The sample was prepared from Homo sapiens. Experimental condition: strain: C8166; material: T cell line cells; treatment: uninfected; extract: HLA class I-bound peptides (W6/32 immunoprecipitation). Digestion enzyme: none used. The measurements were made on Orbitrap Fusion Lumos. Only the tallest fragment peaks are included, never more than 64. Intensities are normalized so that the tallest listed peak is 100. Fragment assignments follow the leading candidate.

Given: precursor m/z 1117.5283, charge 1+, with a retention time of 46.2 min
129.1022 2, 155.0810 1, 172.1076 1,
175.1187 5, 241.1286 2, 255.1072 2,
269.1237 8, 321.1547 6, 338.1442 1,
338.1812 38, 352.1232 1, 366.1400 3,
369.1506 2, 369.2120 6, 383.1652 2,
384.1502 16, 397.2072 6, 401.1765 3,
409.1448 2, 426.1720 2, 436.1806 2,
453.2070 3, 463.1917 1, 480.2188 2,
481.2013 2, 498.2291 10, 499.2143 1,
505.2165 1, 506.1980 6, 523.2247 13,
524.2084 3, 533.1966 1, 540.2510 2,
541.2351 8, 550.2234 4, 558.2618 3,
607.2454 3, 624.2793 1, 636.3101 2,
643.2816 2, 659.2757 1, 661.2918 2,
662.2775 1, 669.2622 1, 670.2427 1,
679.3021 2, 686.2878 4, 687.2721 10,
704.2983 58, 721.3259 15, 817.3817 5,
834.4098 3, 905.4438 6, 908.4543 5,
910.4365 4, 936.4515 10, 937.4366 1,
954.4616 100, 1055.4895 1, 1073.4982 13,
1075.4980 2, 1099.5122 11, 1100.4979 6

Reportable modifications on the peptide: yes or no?
Yes. Reportable: cyclisation to pyroglutamate on the N-terminus.

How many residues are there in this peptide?
Number of residues: 10.

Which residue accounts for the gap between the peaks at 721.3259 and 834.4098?
A gap of 113.0839 fits leucine or isoleucine (L/I), residue mass 113.0841.

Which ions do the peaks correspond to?
y2 338.18; y3 453.21; y5 624.28; y6 721.33; y7 834.41; y8 905.44; b4 397.21; b9 936.45; y5-NH3 607.25; y6-NH3 704.30; y7-NH3 817.38; a4 369.21; a9 908.45; parent-H2O 1099.51; parent-NH3 1100.50; int. PGN 269.12; int. PGND 384.15; int. PGNDR 540.25

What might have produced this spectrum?
* (pyro)-QTALPGNDRY (99%)

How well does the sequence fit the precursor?
The error is +0.9 ppm relative to the theoretical m/z of 1117.5273.

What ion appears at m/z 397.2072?
Ion: b4. m/z: 397.2072. Corresponds to the first 4 residues (QTAL), charge 1+.

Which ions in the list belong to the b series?
b4 and b9.

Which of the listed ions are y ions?
y2, y3, y5, y6, y7 and y8.